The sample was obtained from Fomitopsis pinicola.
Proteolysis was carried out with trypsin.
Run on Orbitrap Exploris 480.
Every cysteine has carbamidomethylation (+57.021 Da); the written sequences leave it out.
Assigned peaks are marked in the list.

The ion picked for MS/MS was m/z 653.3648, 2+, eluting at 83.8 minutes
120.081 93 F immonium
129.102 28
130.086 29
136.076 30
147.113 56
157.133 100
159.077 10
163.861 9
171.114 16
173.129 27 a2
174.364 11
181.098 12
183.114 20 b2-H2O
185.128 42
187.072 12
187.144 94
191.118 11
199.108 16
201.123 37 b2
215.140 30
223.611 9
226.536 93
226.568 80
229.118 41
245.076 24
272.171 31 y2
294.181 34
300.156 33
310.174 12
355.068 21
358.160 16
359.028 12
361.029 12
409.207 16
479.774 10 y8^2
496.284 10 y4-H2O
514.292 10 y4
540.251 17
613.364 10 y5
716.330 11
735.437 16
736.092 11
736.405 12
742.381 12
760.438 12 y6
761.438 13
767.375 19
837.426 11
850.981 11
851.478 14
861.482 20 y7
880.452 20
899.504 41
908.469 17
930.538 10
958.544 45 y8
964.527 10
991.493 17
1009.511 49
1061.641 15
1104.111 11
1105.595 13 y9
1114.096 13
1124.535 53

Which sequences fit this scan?
VTFPTFVLEPR
Conf.: very high, 99%
Alternative assignments: nothing close